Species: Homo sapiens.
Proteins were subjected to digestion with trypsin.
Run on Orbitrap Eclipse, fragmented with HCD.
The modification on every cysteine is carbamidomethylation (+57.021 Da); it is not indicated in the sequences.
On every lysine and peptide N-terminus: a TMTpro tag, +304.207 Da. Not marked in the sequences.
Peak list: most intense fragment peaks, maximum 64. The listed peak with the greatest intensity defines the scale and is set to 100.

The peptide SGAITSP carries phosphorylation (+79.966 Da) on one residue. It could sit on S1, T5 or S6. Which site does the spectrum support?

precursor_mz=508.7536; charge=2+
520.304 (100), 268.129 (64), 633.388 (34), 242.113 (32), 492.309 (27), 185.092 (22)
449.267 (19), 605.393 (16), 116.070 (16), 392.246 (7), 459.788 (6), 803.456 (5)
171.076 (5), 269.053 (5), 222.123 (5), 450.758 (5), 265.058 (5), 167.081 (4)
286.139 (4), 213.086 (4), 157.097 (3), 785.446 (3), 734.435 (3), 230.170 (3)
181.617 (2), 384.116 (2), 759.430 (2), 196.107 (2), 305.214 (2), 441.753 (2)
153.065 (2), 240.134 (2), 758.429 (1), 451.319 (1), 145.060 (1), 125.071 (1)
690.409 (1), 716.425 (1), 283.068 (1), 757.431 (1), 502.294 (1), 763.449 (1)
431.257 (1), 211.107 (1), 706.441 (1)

The modification is on S6: SGAITS[Phospho]P. The assignment to S6 agrees with y2 at 283.068 and b5 at 734.435, while the assignment to T5 does not. With the modification on S6 there is a fit to b2 at 449.267, b3 at 520.304 and b4 at 633.388; with it on S1 there is not.

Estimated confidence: 99%
Interpreted peaks: [(116.070, "y1 +P"), (283.068, "y2 +S[Phospho]"), (384.116, "y3 +T"), (392.246, "b1 +S"), (449.267, "b2 +G"), (520.304, "b3 +A"), (633.388, "b4 +I"), (734.435, "b5 +T"), (185.092, "y2-H3PO4"), (265.058, "y2-H2O"), (286.139, "y3-H3PO4"), (431.257, "b2-H2O"), (502.294, "b3-H2O"), (716.425, "b5-H2O"), (803.456, "b6-H3PO4"), (492.309, "a3"), (605.393, "a4"), (706.441, "a5"), (269.053, "int. TS[Phospho]"), (305.214, "cleaved tag")]